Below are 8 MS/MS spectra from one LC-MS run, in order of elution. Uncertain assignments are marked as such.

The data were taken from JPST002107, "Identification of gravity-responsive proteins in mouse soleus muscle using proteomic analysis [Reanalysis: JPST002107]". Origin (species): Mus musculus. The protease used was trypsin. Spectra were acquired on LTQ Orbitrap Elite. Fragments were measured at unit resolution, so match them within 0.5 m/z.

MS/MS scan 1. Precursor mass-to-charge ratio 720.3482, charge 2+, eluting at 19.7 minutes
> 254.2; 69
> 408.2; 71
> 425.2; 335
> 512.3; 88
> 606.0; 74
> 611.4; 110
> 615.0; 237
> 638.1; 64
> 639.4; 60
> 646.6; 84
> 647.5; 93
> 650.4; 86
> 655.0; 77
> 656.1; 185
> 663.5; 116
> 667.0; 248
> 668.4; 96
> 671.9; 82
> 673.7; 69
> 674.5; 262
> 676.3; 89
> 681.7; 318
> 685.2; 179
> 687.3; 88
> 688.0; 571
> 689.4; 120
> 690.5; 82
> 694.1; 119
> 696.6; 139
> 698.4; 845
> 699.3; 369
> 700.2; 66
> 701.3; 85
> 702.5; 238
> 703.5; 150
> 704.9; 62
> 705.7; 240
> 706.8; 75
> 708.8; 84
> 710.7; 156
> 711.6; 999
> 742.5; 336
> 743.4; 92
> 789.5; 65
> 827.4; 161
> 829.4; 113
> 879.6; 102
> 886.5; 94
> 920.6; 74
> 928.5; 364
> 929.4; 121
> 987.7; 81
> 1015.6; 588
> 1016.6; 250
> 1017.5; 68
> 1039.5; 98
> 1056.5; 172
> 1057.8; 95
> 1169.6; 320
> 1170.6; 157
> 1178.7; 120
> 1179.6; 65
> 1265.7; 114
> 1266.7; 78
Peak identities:
b(2)-NH3+ 254.2
y(3)-NH3+ 408.2
y(3)+ 425.2
b(4)+ 512.3
y(5)+ 611.4
y(11)++ 663.5
y(6)+ 698.4
y(6)+ isotope 699.3
p-H2O++ 711.6
b(6)+ 742.5
b(6)+ isotope 743.4
y(7)+ 827.4
b(7)+ 829.4
b(8)+ 886.5
y(8)+ 928.5
y(8)+ isotope 929.4
b(9)+ 1015.6
b(9)+ isotope 1016.6
y(9)-NH3+ 1039.5
y(9)+ 1056.5
y(10)+ 1169.6
y(10)+ isotope 1170.6
b(10)+ 1178.7
b(10)+ isotope 1179.6
b(11)+ 1265.7
b(11)+ isotope 1266.7
Potential peptides:
- (cam)-GRLQTESGEYSR	fair, 75%
- something else	speculative, 25%

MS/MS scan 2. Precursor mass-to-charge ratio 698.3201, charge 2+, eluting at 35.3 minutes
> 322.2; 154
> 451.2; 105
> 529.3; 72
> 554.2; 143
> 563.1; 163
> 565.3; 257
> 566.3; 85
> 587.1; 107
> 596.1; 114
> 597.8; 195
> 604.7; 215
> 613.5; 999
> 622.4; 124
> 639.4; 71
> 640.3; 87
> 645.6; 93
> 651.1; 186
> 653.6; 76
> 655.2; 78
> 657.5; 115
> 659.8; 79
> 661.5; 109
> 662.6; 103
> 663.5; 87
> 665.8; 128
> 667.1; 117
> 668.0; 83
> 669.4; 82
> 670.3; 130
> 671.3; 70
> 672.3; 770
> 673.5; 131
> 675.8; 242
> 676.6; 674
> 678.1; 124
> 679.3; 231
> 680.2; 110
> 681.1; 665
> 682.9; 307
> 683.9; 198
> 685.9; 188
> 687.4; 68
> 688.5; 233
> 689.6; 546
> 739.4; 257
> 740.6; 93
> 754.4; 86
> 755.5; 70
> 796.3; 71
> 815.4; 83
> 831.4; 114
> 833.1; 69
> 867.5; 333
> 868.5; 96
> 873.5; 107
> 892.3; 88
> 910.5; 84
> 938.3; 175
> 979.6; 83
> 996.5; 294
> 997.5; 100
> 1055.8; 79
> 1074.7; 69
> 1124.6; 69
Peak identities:
y(2)+ 322.2
y(3)+ 451.2
b(5)-H2O+ 554.2
y(4)+ 565.3
y(4)+ isotope 566.3
y(9)++ 613.5
y(5)-NH3+ 679.3
y(5)-NH3+ isotope 680.2
p-H2O++ 689.6
b(7)+ 831.4
Potential peptides:
- GISQE(cam)QMNEFR	tentative, 40%
- something else	tentative, 60%

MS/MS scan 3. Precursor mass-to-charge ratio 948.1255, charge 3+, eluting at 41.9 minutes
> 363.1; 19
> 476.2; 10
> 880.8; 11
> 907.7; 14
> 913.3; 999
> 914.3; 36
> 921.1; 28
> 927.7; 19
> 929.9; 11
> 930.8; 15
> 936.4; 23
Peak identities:
b(18)-H2O++ 921.1
b(9)+ 936.4
Potential peptides:
- HTLIIEGATKADSAEYSAM(ox)TTGGQSSAK as its M+1 isotope	tentative, 60%
- something else	tentative, 40%

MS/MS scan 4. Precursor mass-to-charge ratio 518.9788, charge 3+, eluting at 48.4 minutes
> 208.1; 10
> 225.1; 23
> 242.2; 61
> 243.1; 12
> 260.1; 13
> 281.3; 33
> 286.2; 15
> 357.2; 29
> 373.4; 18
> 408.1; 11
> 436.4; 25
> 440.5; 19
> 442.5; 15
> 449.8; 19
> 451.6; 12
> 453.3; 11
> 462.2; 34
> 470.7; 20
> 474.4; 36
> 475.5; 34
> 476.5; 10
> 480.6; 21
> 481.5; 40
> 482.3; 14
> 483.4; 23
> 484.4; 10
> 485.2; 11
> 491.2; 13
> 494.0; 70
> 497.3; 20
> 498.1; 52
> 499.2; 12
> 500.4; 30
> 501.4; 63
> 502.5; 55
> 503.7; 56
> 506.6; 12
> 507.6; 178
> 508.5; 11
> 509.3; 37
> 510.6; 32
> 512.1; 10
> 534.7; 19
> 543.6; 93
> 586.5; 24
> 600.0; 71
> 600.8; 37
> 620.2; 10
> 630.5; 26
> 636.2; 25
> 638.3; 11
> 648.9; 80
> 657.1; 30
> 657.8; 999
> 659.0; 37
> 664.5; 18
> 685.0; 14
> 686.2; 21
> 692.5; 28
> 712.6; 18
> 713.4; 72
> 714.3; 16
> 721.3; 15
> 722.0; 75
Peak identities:
b(2)+ 242.2
b(3)+ 357.2
y(7)++ 436.4
y(8)++ 494.0
y(9)++ 543.6
y(10)++ 600.0
y(5)+ 630.5
y(11)++ 657.8
Potential peptides:
- LQDLVDKLQAK(cam)VK	tentative, 60%
- LQDLVDKLQAKVK(cam)	speculative, 5%
- something else	speculative, 35%

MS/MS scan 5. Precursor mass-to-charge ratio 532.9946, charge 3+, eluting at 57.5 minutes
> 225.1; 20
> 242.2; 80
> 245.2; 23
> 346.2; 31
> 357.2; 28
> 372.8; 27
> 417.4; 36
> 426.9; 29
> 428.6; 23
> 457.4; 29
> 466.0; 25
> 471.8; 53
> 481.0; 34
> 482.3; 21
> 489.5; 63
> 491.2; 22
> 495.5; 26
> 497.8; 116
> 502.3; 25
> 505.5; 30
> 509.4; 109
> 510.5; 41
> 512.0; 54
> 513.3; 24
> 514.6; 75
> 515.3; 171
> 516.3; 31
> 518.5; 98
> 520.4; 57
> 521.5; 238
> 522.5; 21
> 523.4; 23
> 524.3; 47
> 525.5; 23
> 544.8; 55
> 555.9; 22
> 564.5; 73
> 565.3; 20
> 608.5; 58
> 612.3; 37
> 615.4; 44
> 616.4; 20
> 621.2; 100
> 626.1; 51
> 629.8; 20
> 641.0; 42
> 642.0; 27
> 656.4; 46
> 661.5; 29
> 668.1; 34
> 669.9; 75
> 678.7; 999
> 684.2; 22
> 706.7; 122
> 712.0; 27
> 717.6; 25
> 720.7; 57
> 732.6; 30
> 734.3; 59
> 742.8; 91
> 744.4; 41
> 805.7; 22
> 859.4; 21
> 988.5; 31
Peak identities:
b(2)+ 242.2
y(7)++ 457.4
y(8)++ 515.3
y(9)++ 564.5
y(5)+ 615.4
y(5)+ isotope 616.4
y(10)++ 621.2
y(11)++ 678.7
y(12)++ 742.8
Potential peptides:
- LQDLVDK(cam)LQLKVK	fair, 65%
- LQDLVD(cam)KLQLKVK	speculative, 5%
- something else	speculative, 30%

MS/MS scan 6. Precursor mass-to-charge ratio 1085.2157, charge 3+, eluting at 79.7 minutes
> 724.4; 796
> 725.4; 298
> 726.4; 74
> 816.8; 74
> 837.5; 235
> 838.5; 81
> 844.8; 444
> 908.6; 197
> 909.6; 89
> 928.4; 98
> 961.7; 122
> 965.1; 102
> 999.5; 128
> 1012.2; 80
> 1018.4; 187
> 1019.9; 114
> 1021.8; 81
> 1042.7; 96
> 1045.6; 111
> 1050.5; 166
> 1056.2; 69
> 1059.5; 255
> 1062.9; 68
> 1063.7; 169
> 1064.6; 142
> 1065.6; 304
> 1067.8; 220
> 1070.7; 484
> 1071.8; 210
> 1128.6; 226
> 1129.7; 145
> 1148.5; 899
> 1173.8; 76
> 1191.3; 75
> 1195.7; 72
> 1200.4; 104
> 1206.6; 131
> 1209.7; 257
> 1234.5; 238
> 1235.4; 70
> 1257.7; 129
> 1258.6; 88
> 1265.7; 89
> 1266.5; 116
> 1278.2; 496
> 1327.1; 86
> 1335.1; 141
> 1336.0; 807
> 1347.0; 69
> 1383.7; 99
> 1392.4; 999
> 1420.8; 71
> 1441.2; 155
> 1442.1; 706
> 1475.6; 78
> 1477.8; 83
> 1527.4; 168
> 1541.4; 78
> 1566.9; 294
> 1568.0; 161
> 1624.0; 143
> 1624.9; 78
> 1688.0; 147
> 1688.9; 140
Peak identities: no assignments
Potential peptides: not identified

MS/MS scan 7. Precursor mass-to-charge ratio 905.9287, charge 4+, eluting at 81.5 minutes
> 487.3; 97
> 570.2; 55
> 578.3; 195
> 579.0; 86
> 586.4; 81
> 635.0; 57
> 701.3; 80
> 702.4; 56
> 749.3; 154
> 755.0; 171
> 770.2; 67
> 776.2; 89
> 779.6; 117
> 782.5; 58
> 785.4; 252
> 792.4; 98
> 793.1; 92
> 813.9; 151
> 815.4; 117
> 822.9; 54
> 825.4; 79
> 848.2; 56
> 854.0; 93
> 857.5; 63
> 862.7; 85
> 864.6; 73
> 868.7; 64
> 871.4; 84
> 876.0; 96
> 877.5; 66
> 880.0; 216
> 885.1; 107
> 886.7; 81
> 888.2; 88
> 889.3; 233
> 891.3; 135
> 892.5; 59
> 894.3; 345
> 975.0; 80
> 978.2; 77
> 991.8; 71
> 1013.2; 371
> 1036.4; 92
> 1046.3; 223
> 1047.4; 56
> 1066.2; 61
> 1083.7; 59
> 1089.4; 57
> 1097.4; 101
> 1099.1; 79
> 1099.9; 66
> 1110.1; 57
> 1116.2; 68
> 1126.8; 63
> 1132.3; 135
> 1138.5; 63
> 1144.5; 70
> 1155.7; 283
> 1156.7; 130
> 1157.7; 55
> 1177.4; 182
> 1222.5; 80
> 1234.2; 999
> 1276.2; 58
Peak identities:
y(4)+ 487.3
y(10)++ 578.3
y(5)+ 586.4
y(11)++ 635.0
y(6)+ 701.3
b(7)-NH3+ 770.2
y(7)+ 815.4
b(15)-H2O++ 880.0
b(15)++ 889.3
y(25)+++ 1013.2
b(17)++ or y(26)+++ 1046.3
b(18)++ 1097.4
y(10)+ 1155.7
y(10)+ isotope 1156.7
b(19)++ 1177.4
Potential peptides:
- C(cam)Q(-nh3)TLVSDVDYKHPLHEWTC(cam)LPDQNDVIQAR	speculative, 30%
- something else	fair, 70%

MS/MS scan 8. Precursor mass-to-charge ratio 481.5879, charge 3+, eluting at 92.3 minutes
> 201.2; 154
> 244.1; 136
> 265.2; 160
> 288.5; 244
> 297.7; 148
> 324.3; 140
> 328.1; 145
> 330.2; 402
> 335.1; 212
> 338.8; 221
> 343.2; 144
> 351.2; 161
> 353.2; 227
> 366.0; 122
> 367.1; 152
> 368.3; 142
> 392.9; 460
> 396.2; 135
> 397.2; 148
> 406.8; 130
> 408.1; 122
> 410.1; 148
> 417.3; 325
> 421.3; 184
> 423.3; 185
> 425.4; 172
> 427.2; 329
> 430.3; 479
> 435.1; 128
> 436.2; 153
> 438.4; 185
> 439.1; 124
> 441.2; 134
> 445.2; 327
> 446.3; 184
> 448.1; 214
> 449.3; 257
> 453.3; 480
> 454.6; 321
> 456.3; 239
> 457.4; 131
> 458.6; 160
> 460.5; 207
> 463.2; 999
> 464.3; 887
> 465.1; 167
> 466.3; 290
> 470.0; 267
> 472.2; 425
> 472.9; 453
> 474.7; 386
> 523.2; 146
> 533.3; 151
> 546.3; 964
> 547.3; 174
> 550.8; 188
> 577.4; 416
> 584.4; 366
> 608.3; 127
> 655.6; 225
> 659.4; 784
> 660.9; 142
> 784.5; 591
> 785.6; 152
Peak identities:
b(6)++ 328.1
y(5)++ 330.2
b(3)+ 343.2
b(7)++ 392.9
y(3)+ 417.3
y(7)++ 430.3
b(8)++ 449.3
b(4)+ 456.3
y(4)+ 546.3
y(4)+ isotope 547.3
y(9)++ 550.8
b(5)+ 584.4
y(5)+ 659.4
b(7)+ 784.5
b(7)+ isotope 785.6
Potential peptides:
- NN(deam)LLQAELEELR	tentative, 50%
- N(deam)NLLQAELEELR	tentative, 45%